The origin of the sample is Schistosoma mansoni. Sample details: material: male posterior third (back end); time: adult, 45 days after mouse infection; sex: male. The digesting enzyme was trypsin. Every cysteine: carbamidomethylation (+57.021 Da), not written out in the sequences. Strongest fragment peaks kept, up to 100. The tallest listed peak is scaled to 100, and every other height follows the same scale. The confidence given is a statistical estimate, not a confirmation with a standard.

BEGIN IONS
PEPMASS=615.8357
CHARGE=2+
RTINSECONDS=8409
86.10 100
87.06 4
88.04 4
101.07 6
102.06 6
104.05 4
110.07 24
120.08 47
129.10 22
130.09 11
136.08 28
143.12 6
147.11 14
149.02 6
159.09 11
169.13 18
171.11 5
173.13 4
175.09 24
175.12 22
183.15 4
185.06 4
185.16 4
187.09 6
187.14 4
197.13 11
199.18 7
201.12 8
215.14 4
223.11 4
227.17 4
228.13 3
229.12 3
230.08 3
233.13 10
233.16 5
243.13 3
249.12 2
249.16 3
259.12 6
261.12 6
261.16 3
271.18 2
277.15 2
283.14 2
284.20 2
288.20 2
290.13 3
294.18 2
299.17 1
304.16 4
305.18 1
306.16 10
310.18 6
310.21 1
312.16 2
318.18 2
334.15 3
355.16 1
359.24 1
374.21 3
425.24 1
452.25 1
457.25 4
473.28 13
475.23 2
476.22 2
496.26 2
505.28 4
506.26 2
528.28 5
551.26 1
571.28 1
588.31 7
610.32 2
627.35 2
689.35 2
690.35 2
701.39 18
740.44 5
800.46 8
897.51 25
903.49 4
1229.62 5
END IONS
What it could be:
- FWPVIDNALR 0.99
Elemental formula: C59H87N15O14
Calculated monoisotopic mass: 1229.6557 Da
Bonds covered: 8 of 9
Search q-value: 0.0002
Source protein: Phospholipase d-related (G4VFV5)
Residues: 310-319
Taxon: Schistosoma mansoni
Measured neutral mass: 1229.657 Da
Residues the ladder does not order: F1-W2
Peak assignments: 86.10 immonium L/I; 120.08 immonium F; 897.51 y8; 175.12 y1; 169.13 PV-CO internal; 701.39 y6; 473.28 y4; 159.09 immonium W; 197.13 PV internal; 306.16 a2; 800.46 y7; 201.12 ID-CO internal; 588.31 y5; 87.06 immonium N; 88.04 immonium D; 229.12 ID internal; 230.08 DN internal; 334.15 b2; 271.18 y2-NH3; 288.20 y2; 610.32 PVIDNA internal; 425.24 PVID internal; 310.21 PVI internal; 571.28 y5-NH3; 359.24 y3; 299.17 NAL internal